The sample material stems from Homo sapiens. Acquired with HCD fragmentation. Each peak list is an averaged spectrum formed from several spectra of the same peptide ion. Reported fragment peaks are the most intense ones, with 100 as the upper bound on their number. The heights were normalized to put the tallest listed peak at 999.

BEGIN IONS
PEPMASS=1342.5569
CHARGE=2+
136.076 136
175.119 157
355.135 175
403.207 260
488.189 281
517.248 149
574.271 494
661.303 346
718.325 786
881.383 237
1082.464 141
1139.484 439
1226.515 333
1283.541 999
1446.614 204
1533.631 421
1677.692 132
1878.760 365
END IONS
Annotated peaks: {"immonium Y": 136.076, "y1": 175.119, "y5": 403.207, "y7": 517.248, "y8": 574.271, "y9": 661.303, "y10": 718.325, "y11": 881.383, "y14": 1082.464, "y15": 1139.484, "y16": 1226.515, "y17": 1283.541, "y18": 1446.614, "y19": 1533.631, "y21": 1677.692, "y24": 1878.760}
Assignment: GSRGGGGGGYGSGGSSYGSGGGSYGSGGGGGGGR (90%)
Calculated monoisotopic mass: 2683.0992 Da
Intensity explained: 92%
Backbone bonds with an ion: 15 of 33
Order not shown by the fragments: G1-Y10, G11-G13, G14-S15, G21-S23